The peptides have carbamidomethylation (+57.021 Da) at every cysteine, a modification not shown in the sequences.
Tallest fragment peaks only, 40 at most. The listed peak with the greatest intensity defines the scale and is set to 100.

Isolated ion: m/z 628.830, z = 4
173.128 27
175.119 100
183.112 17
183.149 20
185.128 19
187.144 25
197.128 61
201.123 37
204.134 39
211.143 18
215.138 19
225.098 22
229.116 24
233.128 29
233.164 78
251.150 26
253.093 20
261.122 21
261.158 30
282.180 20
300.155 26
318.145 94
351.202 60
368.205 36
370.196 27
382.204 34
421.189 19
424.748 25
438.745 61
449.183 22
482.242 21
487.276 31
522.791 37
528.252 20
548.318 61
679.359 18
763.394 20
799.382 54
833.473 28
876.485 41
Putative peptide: HLHK[Carbamyl]GFLPAICSLPVPGYMFGK 35%
Precursor neutral mass: 2511.291 Da
Peaks accounted for:
| m/z | ion |
|---|---|
| 204.134 | y2 |
| 351.202 | y3 |
| 482.242 | y4 |
| 799.382 | y7 |
| 251.150 | b2 |
| 763.394 | b6 |
| 382.204 | b6++ |
| 876.485 | b7 |
| 438.745 | b7++ |
| 487.276 | b8++ |
| 522.791 | b9++ |
| 370.196 | b3-H2O |
| 300.155 | b5-NH3++ |
| 282.180 | int. LPA |
| 318.145 | int. PGY |
| 449.183 | int. PGYM |

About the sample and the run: Protein digestion was performed with trypsin. The technique used to fragment the peptides was HCD.